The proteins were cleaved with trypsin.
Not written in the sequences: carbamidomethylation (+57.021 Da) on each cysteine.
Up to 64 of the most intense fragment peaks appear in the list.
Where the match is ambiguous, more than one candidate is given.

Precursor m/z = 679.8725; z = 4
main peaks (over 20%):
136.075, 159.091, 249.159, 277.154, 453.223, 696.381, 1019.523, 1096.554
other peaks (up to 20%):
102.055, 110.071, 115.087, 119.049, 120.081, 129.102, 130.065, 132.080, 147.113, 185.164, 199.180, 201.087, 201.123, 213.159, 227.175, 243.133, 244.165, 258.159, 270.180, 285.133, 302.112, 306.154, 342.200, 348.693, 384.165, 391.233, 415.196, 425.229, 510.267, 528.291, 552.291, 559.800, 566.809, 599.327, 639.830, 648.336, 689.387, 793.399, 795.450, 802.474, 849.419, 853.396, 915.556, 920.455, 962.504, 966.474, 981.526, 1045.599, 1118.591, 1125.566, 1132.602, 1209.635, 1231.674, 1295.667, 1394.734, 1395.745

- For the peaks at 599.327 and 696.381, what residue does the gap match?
  The two peaks differ by 97.054; this matches proline (P), residue mass 97.053.

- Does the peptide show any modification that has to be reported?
  Negative.

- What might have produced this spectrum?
  YLVDQLHQAGIGVILDWVPAHFPK (confidence 0.99)

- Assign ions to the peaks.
  147.11 (y1 +K) | 244.17 (y2 +P) | 391.23 (y3 +F) | 528.29 (y4 +H) | 599.33 (y5 +A) | 696.38 (y6 +P) | 348.69 (y6^2) | 795.45 (y7 +V) | 981.53 (y8 +W) | 1096.55 (y9 +D) | 1209.64 (y10 +L) | 277.15 (b2 +YL) | 1125.57 (b10) | 1295.67 (b12 +IG) | 648.34 (b12^2) | 1394.73 (b13 +V) | 129.10 (y1-H2O) | 639.83 (b12-NH3^2) | 249.16 (a2) | 185.16 (int(LV-CO)) | 199.18 (int(IL-CO)) | 213.16 (int(LV)) | 227.18 (int(IL)) | 270.18 (int(IGV)) | 285.13 (int(HF)) | 302.11 (int(DW)) | 306.15 (int(PAH)) | 342.20 (int(ILD)) | 415.20 (int(LDW)) | 453.22 (int(PAHF)) | 110.07 (imm. H) | 120.08 (imm. F) | 136.08 (imm. Y) | 159.09 (imm. W) | 1395.75 (b13 isotope)

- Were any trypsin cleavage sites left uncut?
  No, none.

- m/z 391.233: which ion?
  The peak at m/z 391.233 is the ion y3, which here means the last 3 residues (FPK), charge 1+.

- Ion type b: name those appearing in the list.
  b2, b10, b12 and b13.

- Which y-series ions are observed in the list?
  y1, y2, y3, y4, y5, y6, y7, y8, y9 and y10.